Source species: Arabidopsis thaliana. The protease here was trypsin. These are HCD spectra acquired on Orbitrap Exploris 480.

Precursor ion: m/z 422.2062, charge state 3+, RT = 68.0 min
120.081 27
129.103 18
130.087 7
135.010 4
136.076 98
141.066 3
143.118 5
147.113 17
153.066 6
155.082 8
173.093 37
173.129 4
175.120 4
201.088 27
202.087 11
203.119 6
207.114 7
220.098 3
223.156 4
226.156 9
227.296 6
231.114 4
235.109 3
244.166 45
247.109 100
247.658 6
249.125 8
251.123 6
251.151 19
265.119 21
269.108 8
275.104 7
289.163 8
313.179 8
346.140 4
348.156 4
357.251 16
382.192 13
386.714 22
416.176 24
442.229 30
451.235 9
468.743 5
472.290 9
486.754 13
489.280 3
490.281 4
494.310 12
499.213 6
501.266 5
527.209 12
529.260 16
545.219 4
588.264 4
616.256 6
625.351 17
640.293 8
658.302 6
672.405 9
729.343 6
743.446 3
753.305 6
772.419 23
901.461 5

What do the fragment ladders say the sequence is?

Given a precursor m/z of 422.2062 and a charge of 3+, the neutral mass equals 1263.597 Da.

y series (read from the C-terminus; start 19.018, water plus a proton):
y1 147.113: +128.095 = K
y2 244.166: +97.053 = P
y3 357.251: +113.085 = L/I
y4 494.310: +137.059 = H
y5 625.351: +131.041 = M
y6 772.419: +147.068 = F
y7 901.461: +129.042 = E
From the last y ion up to MH+: 363.14 = unidentified residues

These steps get as far as [363.14 Da]EFMHLPK, leaving the gaps open. Each L may be isoleucine.

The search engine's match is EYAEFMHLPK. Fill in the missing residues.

EYA weighs 363.143, for the gap of 363.14.
Calculated mass 1263.596 Da; observed 1263.597 Da.

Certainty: 99%
Fragment ions:
120.081	immonium F
129.103	y1-H2O
130.087	y1-NH3
136.076	immonium Y
147.113	y1
173.093	int. AE-CO
201.088	int. AE
207.114	int. YA-CO
223.156	int. HL-CO
226.156	y2-H2O
235.109	int. YA
244.166	y2
247.658	y4++
251.151	int. HL
265.119	a2
269.108	int. MH
275.104	b2-H2O
313.179	y5++
346.140	b3-H2O
348.156	int. AEF
357.251	y3
382.192	int. MHL
386.714	y6++
416.176	int. FMH
442.229	y7-H2O++
451.235	y7++
486.754	y8++
494.310	y4
529.260	int. FMHL
545.219	int. EFMH
625.351	y5
772.419	y6
901.461	y7